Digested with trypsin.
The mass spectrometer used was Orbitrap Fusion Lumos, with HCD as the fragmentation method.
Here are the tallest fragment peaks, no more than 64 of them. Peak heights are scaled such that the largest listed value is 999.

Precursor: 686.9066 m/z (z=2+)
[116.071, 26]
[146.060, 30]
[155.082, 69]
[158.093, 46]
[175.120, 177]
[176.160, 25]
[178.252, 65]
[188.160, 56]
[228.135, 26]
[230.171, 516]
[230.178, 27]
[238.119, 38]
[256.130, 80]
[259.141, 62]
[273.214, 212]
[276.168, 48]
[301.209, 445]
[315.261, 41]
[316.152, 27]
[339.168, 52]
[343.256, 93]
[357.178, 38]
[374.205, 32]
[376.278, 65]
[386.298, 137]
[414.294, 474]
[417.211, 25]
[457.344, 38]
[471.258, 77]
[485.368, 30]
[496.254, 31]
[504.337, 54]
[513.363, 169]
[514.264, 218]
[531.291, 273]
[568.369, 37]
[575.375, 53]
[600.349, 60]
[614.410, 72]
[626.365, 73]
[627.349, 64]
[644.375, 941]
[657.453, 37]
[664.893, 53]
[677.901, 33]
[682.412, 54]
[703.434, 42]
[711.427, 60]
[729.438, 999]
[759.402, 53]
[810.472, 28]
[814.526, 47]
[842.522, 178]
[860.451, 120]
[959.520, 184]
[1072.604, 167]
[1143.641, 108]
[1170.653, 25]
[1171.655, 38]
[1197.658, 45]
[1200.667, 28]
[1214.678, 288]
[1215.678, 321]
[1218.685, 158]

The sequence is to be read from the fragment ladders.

The precursor at m/z 686.9066 with charge 2+ has a neutral mass of 1371.799 Da.

With water plus a proton (19.018) as the starting point, the y ladder from the C-terminus reads:
y1 175.120: +156.102 = R
y2 276.168: +101.048 = T
y(n) 531.291: +255.123 = a gap, left open
y(n) 644.375: +113.084 = L/I
y(n) 759.402: +115.027 = D
y(n) 860.451: +101.049 = T
y(n) 959.520: +99.069 = V
y(n) 1072.604: +113.084 = L/I
Remaining mass between the last y ion and MH+: 300.20 = A with the terminal +229.16

b-ion ladder, read starting at the N-terminus, from a single proton (1.007):
b1 301.209: +300.202 = A with the terminal +229.16
b2 414.294: +113.085 = L/I
b3 513.363: +99.069 = V
b4 614.410: +101.047 = T
b5 729.438: +115.028 = D
b6 842.522: +113.084 = L/I

Sequence with mass gaps: [TMT6plex]-ALVTDL{255.123}TR. Each L may be isoleucine.

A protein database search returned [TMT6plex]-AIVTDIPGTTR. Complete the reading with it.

PGT accounts for the 255.123 gap (calc. 255.122).
Calculated mass 1371.792 Da; observed 1371.799 Da.

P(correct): 99%
Annotated peaks: y(1) (175.120) | y(2) (276.168) | y(5) (531.291) | y(6) (644.375) | y(7) (759.402) | y(8) (860.451) | y(9) (959.520) | y(10) (1072.604) | b(1) (301.209) | b(2) (414.294) | b(3) (513.363) | b(4) (614.410) | b(5) (729.438) | b(6) (842.522) | y(1)-NH3 (158.093) | y(2)-NH3 (259.141) | y(4)-NH3 (417.211) | y(5)-NH3 (514.264) | y(6)-H2O (626.365) | y(6)-NH3 (627.349) | y(9)-H2O^2 (471.258) | b(5)-H2O (711.427) | a(1) (273.214) | a(2) (386.298) | a(3) (485.368) | a(6) (814.526) | p-H2O^2 (677.901) | int PG (155.082) | int PGT-H2O (238.119) | int PGT (256.130) | int VTD (316.152) | int PGTT (357.178) | tag ion (230.171)